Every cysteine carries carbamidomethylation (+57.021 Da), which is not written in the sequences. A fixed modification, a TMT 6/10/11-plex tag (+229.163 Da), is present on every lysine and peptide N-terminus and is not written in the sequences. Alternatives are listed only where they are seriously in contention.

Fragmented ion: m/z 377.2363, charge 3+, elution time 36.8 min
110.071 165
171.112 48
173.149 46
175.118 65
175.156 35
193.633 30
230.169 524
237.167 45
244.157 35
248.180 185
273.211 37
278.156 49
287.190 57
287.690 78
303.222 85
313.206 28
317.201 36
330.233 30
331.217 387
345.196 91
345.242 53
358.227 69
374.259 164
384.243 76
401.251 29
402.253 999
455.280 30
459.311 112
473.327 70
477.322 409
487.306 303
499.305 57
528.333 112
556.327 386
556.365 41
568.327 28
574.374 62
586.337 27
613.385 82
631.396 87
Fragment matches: 230.17 = cleaved tag; 287.69 = y3^2; 303.22 = a1; 331.22 = b1; 374.26 = a2; 384.24 = b2-H2O; 402.25 = b2; 459.31 = y2-H2O; 477.32 = y2; 499.31 = b3; 528.33 = a4; 556.33 = b4; 556.37 = y3-H2O; 574.37 = y3; 613.39 = y4-H2O; 631.40 = y4
Candidate sequences: {"TAPGPTK": "95%"}
Mods: only the fixed ones
Formula: C45[13C]8H90N10[15N]2O14
Matched intensity: 70%
Backbone bonds with an ion: 5 of 6

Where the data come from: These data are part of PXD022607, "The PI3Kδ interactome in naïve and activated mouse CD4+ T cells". The sample analysed here came from Mus musculus. Recorded for this sample: material: CD4+ T cell blasts; extract: streptavidin affinity purification; mixed: p110δ-AviTag vs control pull-down, unstimulated vs TCR-stimulated. Digestion of the proteins employed trypsin. Instrument: Q Exactive Plus (fragmentation by HCD).